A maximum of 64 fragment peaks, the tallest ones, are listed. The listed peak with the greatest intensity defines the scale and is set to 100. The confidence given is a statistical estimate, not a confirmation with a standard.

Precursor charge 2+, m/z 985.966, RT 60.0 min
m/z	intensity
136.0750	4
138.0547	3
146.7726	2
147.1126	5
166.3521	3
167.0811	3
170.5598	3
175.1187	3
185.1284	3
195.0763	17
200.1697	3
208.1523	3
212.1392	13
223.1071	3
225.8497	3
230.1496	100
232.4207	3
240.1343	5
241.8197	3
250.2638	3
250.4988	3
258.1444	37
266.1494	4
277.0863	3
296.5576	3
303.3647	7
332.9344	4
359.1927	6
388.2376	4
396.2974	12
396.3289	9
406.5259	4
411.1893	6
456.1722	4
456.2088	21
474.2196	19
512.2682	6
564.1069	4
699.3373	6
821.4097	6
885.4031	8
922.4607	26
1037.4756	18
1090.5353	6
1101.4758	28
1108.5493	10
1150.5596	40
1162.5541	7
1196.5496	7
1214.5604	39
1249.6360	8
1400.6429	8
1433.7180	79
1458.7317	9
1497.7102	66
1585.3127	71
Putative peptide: [Carbamidomethyl]-SLTDPSVLDTGEEM[Oxidation]YIK
Assignment confidence: 0.70
Observed mass: 1969.917 Da
Labelled peaks: 230.1496 [a2] | 1433.7180 [y13-CH4SO] | 1497.7102 [y13] | 1150.5596 [y10-CH4SO] | 1214.5604 [y10] | 258.1444 [b2] | 1101.4758 [y9] | 456.2088 [b4-H2O] | 474.2196 [b4] | 1037.4756 [y9-CH4SO] | 885.4031 [y7] | 1249.6360 [y11-CH4SO] | 1196.5496 [y10-H2O] | 359.1927 [b3] | 512.2682 [internal-PSVLD] | 699.3373 [y5] | 240.1343 [b2-H2O] | 147.1126 [y1] | 136.0750 [immonium Y] | 277.0863 [internal-EM[Oxidation]]

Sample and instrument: The biological material was derived from Schistosoma mansoni. Recorded for this sample: material: esophageal fragment of adult worm; time: adult, 45 days after mouse infection. The proteins had been digested by trypsin. Analysis was carried out on Q Exactive HF.